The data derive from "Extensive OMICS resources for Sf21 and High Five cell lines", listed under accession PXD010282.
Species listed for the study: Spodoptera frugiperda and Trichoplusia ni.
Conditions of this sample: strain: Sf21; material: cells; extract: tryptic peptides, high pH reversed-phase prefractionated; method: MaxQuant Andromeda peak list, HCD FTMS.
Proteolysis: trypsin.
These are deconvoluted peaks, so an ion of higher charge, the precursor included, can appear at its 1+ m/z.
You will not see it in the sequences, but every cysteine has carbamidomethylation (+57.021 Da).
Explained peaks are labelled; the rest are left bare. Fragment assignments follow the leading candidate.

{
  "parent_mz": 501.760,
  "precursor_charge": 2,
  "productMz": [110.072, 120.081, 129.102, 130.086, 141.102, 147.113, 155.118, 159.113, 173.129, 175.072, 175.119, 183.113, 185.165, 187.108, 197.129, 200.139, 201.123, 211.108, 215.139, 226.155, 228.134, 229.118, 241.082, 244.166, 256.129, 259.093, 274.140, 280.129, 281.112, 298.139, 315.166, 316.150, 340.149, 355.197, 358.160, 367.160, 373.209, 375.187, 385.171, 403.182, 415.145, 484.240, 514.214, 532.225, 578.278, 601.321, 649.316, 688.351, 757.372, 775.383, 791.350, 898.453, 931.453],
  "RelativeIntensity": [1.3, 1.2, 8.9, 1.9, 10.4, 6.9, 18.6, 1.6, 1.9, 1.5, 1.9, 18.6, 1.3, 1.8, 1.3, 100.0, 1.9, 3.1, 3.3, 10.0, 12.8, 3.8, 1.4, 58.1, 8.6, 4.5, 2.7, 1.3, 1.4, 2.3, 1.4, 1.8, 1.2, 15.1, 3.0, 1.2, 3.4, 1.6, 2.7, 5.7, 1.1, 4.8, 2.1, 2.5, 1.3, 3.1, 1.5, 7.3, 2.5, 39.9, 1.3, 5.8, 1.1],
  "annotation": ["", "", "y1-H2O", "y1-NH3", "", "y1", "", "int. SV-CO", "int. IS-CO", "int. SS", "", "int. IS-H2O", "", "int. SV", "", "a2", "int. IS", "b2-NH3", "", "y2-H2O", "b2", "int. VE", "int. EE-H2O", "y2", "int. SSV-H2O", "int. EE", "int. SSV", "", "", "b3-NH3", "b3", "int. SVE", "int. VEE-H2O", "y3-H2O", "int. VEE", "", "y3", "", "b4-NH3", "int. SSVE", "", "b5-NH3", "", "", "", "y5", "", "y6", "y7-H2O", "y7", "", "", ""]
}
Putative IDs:
1. NISSVEEPK - 85%
2. NLSSVEEPK - 15%
Mods: none
Chemical formula: C42H71N11O17
Monoisotopic mass: 1001.5029 Da
Share of listed intensity explained: 85%
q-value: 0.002
Observed mass: 1001.505 Da